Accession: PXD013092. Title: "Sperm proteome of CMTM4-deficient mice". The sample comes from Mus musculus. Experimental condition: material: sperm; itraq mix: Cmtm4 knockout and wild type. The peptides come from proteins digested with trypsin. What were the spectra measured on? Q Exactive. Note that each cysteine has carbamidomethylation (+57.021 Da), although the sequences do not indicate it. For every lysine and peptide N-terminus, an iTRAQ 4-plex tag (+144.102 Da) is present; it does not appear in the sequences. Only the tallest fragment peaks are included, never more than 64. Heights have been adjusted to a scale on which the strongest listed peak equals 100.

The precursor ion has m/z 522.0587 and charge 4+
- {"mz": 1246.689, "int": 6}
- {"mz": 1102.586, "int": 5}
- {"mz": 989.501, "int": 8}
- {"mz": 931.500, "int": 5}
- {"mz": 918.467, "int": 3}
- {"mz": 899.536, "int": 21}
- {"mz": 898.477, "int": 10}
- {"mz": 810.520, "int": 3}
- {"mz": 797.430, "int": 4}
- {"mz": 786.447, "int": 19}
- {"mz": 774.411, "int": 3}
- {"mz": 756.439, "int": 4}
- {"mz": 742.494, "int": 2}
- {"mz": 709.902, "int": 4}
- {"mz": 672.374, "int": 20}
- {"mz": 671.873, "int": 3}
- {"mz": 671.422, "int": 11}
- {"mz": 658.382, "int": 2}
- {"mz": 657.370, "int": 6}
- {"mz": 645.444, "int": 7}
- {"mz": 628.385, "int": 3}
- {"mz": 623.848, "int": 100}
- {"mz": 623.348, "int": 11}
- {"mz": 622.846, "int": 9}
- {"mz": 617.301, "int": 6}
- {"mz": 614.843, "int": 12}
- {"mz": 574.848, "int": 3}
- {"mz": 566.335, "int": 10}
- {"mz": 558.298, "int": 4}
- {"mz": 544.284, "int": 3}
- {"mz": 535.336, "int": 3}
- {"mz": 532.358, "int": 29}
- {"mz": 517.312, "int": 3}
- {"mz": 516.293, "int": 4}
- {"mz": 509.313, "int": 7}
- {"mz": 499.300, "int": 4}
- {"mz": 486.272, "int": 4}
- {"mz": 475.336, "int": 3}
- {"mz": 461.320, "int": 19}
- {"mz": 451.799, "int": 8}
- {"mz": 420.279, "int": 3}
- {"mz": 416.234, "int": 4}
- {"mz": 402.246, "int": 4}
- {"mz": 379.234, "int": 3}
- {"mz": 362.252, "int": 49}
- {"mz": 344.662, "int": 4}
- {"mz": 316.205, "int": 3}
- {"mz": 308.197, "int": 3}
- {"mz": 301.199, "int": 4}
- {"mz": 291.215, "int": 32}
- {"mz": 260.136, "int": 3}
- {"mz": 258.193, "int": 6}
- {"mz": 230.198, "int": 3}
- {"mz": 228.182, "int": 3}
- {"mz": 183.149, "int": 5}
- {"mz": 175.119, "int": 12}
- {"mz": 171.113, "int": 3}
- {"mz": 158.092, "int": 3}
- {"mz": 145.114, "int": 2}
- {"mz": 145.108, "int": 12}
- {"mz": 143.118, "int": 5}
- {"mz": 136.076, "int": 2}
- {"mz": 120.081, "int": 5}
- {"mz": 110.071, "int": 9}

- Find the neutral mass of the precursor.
  2084.206 Da, obtained as 4 × (m/z − 1.00728).

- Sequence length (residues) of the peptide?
  Residue count: 16.

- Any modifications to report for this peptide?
  No, nothing to report.

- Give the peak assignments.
  291.22 is y1+, 362.25 is y2+, 461.32 is y3+, 532.36 is y4+, 645.44 is y5+, 742.49 is y6+, 420.28 is y7++, 258.19 is b1+, 517.31 is b4+, 451.80 is b6++, 509.31 is b7++, 566.34 is b8++, 1246.69 is b9+, 623.85 is b9++, 672.37 is b10++, 499.30 is b4-H2O+, 614.84 is b9-H2O++, 230.20 is a1+, 143.12 is int(AV-CO), 171.11 is int(AV), 308.20 is int(PPI), 379.23 is int(PPIA), 617.30 is int(KDND), 145.11 is intact tag

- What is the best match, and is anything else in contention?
  IASTLKDNDPPIAVAK
Confidence: 0.90

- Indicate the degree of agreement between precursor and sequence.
  The theoretical m/z is 522.0624, which gives an error of -7.2 ppm.

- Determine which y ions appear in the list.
  y1, y2, y3, y4, y5, y6 and y7.

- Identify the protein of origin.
  Protein disulfide-isomerase A4 (Pdia4, P08003), residues 97 to 112.